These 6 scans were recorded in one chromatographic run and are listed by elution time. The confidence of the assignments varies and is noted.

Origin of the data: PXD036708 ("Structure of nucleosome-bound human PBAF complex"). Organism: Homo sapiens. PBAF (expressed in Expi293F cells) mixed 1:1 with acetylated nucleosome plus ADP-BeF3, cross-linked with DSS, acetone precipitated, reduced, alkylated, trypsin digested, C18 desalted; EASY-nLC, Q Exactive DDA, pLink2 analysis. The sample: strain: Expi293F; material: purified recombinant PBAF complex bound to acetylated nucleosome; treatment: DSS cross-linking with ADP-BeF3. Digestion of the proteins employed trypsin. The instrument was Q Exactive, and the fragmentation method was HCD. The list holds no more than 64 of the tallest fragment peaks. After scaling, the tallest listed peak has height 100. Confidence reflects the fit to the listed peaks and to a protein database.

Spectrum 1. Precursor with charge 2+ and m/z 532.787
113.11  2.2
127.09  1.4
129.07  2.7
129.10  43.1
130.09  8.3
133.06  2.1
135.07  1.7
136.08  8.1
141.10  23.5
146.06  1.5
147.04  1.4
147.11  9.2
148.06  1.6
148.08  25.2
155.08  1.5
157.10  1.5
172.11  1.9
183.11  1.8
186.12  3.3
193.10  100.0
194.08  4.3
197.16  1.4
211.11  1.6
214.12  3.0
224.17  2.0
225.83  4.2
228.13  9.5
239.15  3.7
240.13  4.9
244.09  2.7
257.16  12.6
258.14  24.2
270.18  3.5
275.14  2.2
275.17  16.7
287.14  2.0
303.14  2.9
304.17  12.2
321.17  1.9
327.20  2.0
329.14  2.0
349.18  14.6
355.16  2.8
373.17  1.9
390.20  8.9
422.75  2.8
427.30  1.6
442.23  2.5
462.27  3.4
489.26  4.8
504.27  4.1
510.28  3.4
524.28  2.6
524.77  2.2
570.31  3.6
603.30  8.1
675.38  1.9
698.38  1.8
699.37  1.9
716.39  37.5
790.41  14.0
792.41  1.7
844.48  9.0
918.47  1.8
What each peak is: 147.11 y1 +K, 275.17 y2 +Q, 390.20 y3 +D, 489.26 y4 +V, 603.30 y5 +N, 716.39 y6 +L, 844.48 y7 +K, 422.75 y7++, 349.18 b2 +[+57.0215]-YK, 462.27 b3 +L, 675.38 b5 +NV, 790.41 b6 +D, 918.47 b7 +Q, 129.10 y1-H2O, 130.09 y1-NH3, 257.16 y2-H2O, 258.14 y2-NH3, 373.17 y3-NH3, 698.38 y6-H2O, 699.37 y6-NH3, 193.10 a1, 524.28 parent-NH3++, 186.12 int NV-CO, 214.12 int NV, 228.13 int LN, 244.09 int DQ, 327.20 int LNV, 329.14 int NVD, 442.23 int LNVD, 136.08 imm. Y
Ranking:
#1 [+57.0215]-YKLNVDQK	0.80

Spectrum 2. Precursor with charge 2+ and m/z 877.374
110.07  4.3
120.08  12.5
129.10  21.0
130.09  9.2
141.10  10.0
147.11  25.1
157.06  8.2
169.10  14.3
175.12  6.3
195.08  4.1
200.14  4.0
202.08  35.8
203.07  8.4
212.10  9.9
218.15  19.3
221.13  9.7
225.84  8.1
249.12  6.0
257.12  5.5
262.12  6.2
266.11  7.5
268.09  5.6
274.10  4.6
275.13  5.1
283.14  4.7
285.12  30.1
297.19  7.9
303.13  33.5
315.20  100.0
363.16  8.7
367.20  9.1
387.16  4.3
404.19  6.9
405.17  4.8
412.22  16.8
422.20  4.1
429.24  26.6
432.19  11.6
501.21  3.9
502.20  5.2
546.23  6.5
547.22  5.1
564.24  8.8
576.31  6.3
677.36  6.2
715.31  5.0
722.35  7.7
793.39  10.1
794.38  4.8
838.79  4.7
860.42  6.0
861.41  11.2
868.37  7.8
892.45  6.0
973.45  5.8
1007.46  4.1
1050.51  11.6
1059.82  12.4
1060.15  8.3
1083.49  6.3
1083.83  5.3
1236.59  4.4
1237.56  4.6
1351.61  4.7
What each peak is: 175.12 y1 +R, 722.35 y5, 793.39 y6 +A, 892.45 y7 +V, 1050.51 y9 +GT, 1236.59 y11 +GE, 1351.61 y12 +D, 203.07 b2 +SD, 274.10 b3 +A, 868.37 parent-H2O++
Ranking:
#1 SDAEDGEGTVASW[+31.9898]ELR	0.35

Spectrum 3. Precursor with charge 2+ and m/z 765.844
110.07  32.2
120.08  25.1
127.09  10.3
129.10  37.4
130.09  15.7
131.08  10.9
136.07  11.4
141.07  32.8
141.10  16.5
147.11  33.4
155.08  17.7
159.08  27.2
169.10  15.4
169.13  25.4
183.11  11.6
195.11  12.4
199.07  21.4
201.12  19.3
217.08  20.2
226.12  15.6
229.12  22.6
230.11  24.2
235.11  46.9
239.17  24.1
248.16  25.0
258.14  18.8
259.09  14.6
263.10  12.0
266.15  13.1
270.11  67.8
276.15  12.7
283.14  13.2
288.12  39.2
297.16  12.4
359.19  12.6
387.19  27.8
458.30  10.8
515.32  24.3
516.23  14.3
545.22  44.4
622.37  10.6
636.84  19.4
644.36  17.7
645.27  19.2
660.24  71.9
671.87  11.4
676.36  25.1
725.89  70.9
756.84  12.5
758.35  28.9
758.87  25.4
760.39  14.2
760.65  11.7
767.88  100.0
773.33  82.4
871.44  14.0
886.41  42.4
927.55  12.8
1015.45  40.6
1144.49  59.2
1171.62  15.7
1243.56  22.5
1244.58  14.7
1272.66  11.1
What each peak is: 147.11 y1 +K, 276.15 y2 +E, 545.22 y5 +GN[-17.0265]D, 660.24 y6 +D, 773.33 y7 +L, 886.41 y8 +I, 1015.45 y9 +E, 1144.49 y10 +E, 1243.56 y11 +V, 159.08 b2 +AS, 288.12 b3 +E, 387.19 b4 +V, 516.23 b5 +E, 645.27 b6 +E, 758.35 b7 +I, 871.44 b8 +L, 129.10 y1-H2O, 130.09 y1-NH3, 258.14 y2-H2O, 141.07 b2-H2O, 270.11 b3-H2O, 131.08 a2, 359.19 a4, 756.84 parent-H2O++, 199.07 int SE-H2O, 201.12 int EV-CO, 217.08 int SE, 229.12 int EV, 259.09 int EE
Ranking:
#1 ASEVEEILDGN[-17.0265]DEK	0.40

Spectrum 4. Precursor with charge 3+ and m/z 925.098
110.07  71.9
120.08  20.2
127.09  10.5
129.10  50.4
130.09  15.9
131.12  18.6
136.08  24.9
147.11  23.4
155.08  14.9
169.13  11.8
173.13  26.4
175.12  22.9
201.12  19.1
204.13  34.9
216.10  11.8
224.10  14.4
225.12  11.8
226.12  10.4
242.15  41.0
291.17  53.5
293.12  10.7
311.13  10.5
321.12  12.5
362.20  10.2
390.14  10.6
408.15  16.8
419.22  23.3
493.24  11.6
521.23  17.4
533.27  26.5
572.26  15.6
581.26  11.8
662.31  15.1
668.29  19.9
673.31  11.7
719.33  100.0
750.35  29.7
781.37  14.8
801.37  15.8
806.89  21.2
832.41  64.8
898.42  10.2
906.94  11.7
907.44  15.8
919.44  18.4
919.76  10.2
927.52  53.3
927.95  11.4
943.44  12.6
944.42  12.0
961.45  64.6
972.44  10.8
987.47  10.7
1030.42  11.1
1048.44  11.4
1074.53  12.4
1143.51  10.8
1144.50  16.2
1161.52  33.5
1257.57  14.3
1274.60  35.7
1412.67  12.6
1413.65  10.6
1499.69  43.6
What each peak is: 147.11 y1 +K, 204.13 y2 +G, 291.17 y3 +S, 362.20 y4 +A, 419.22 y5 +G, 533.27 y6 +N, 662.31 y7 +E, 719.33 y8 +G, 832.41 y9 +L, 961.45 y10 +E, 1074.53 y11 +L, 1412.67 y15, 1499.69 y16 +S, 750.35 y16++, 806.89 y17++ +I, 906.94 y19++ +SL, 242.15 b2 +IQ, 673.31 b6, 801.37 b7 +Q, 1048.44 b9 +C[+57.0215]S, 1161.52 b10 +L, 1274.60 b11 +I, 129.10 y1-H2O, 130.09 y1-NH3, 943.44 y10-H2O, 225.12 b2-NH3, 1030.42 b9-H2O, 1143.51 b10-H2O, 1257.57 b11-NH3, 127.09 int GP-CO, 155.08 int GP, 173.13 int SL-CO, 201.12 int SL, 216.10 int QS, 907.44 y19++ isotope
Ranking:
#1 IQSETNQC[+57.0215]SLISN[-17.0265]GPSLELGENGASGK	0.70

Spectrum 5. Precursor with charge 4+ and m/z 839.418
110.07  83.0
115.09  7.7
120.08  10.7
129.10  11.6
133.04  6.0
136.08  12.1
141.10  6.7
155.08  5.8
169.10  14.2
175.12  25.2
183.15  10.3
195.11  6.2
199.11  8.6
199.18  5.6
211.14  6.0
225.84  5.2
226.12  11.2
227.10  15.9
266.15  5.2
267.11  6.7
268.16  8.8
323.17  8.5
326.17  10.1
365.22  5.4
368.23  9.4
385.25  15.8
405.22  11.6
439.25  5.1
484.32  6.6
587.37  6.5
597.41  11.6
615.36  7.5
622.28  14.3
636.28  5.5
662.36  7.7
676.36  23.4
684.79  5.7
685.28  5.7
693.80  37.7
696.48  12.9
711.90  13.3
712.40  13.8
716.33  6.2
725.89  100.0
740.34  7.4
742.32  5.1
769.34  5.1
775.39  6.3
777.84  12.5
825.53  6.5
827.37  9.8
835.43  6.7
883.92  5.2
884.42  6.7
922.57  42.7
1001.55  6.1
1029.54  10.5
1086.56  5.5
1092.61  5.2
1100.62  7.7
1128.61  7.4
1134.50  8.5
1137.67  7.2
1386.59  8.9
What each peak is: 175.12 y1 +R, 385.25 y3 +PI, 484.32 y4 +V, 597.41 y5 +L, 696.48 y6 +V, 922.57 y8 +PE, 1137.67 y10 +SQ, 405.22 b3 +RTF, 615.36 b5 +PL, 775.39 b6 +C[+57.0215], 1134.50 b9 +FD[-18.0106]D, 636.28 b10++ +H, 1386.59 b11 +D, 693.80 b11++, 742.32 b12++ +P, 777.84 b13++ +A, 827.37 b14++ +V, 883.92 b15++ +I, 716.33 b18+++ +HEN, 368.23 y3-NH3, 684.79 b11-H2O++, 685.28 b11-NH3++, 141.10 int PA-CO, 169.10 int PA, 183.15 int PL-CO, 199.11 int PE-CO, 211.14 int PL, 226.12 int QP, 227.10 int PE, 267.11 int HE, 268.16 int PAV, 326.17 int PEV, 439.25 int PEVL, 110.07 imm. H, 120.08 imm. F, 133.04 imm. C(cam), 884.42 b15++ isotope
Ranking:
#1 RTFPLC[+57.0215]FD[-18.0106]DHDPAVIHENASQPEVLVPIR	0.45
#2 RTFPLC[+57.0215]FDD[-18.0106]HDPAVIHENASQPEVLVPIR	0.45
Source protein: SWI/SNF-related matrix-associated actin-dependent regulator of chromatin subfamily B member 1 (SMARCB1, Q12824)
Location: 162-190

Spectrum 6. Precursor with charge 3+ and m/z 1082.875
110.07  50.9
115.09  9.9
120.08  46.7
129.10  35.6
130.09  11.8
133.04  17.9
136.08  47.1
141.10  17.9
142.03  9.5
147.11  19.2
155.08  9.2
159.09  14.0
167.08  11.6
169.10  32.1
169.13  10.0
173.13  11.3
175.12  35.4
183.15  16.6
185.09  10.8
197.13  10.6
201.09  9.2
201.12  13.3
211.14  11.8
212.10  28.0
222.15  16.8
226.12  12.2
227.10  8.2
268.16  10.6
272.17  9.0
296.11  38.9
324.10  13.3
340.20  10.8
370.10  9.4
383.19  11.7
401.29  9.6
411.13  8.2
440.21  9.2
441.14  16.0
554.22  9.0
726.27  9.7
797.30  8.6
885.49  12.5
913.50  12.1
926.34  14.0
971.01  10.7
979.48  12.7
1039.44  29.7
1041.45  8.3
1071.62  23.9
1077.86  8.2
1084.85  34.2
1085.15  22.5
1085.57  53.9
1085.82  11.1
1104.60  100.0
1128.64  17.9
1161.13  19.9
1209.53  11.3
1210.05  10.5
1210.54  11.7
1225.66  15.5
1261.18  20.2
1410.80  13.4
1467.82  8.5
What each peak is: 175.12 y1 +R, 401.29 y3 +II, 1071.62 y9, 1467.82 y12 +PNK[+57.0215], 913.50 y15++ +PNF, 971.01 y16++ +D, 1104.60 y19++ +PAV, 1161.13 y20++ +I, 1225.66 y21++ +E, 1261.18 y22++ +A, 324.10 b2 +C[+57.0215]Y, 411.13 b3 +S, 726.27 b6 +DSL, 797.30 b7 +A, 1039.44 b9 +EI, 133.04 a1, 296.11 a2, 141.10 int PA-CO, 169.10 int PA, 173.13 int SL-CO, 183.15 int IP-CO, 201.09 int AE, 201.12 int SL, 211.14 int IP, 212.10 int PN, 268.16 int PAV, 383.19 int PAVD, 120.08 imm. F, 136.08 imm. Y
Ranking:
#1 C[+57.0215]YSDSLAEIPAVDPNFPNK[+57.0215]PPLTFDIIR	0.30
#2 C[+57.0215]YSDSLAEIPAVDPNFPNKPPLTFD[+57.0215]IIR	0.05